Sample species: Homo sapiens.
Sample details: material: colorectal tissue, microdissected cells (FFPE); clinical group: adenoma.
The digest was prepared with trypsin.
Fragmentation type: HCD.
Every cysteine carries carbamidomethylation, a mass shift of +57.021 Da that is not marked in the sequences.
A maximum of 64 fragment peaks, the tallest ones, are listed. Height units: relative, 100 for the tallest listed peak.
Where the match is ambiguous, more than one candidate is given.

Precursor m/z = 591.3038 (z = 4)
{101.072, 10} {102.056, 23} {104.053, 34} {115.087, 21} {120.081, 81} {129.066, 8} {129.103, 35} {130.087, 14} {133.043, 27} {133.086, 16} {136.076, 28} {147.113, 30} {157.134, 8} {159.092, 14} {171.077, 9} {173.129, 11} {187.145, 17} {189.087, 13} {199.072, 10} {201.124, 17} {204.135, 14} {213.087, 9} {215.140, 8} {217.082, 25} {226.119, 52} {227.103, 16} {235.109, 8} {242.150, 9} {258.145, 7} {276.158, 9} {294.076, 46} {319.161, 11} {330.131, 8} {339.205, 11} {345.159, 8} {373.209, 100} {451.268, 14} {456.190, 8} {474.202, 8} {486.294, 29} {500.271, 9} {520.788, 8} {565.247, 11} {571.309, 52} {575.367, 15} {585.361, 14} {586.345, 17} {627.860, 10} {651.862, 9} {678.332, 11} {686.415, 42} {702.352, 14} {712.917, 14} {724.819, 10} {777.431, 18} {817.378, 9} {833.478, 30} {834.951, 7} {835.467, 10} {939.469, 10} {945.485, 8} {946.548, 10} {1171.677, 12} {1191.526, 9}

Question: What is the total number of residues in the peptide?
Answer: Number of residues: 21.

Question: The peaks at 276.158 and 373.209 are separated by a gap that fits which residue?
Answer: The gap amounts to 97.051; the matching residue is proline (P) at residue mass 97.053.

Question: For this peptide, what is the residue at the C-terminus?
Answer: Lysine, i.e. K.

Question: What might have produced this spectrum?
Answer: KIEEAMDGSETPQLFTVLPEK [99%]

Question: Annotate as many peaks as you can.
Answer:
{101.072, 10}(Q immonium) {102.056, 23}(E immonium) {104.053, 34}(M immonium) {115.087, 21}(?) {120.081, 81}(F immonium) {129.066, 8}(?) {129.103, 35}(y1-H2O+) {130.087, 14}(y1-NH3+) {133.043, 27}(?) {133.086, 16}(?) {136.076, 28}(?) {147.113, 30}(y1+) {157.134, 8}(?) {159.092, 14}(?) {171.077, 9}(?) {173.129, 11}(int(TV-CO)) {187.145, 17}(?) {189.087, 13}(int(SE-CO)) {199.072, 10}(int(SE-H2O)) {201.124, 17}(int(TV)) {204.135, 14}(?) {213.087, 9}(?) {215.140, 8}(?) {217.082, 25}(int(SE)) {226.119, 52}(int(PQ)) {227.103, 16}(int(PE)) {235.109, 8}(?) {242.150, 9}(int(QL)) {258.145, 7}(y2-H2O+) {276.158, 9}(y2+) {294.076, 46}(?) {319.161, 11}(?) {330.131, 8}(int(EEA)) {339.205, 11}(int(PQL)) {345.159, 8}(?) {373.209, 100}(y3+) {451.268, 14}(?) {456.190, 8}(?) {474.202, 8}(?) {486.294, 29}(y4+) {500.271, 9}(b4+) {520.788, 8}(?) {565.247, 11}(?) {571.309, 52}(b5+) {575.367, 15}(?) {585.361, 14}(y5+) {586.345, 17}(y10++) {627.860, 10}(y11-H2O++) {651.862, 9}(?) {678.332, 11}(?) {686.415, 42}(y6+) {702.352, 14}(b6+) {712.917, 14}(?) {724.819, 10}(?) {777.431, 18}(?) {817.378, 9}(b7+) {833.478, 30}(y7+) {834.951, 7}(?) {835.467, 10}(?) {939.469, 10}(?) {945.485, 8}(?) {946.548, 10}(?) {1171.677, 12}(y10+) {1191.526, 9}(b11+)

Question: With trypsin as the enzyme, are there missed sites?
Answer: The chain stayed uncut after K1, which makes 1.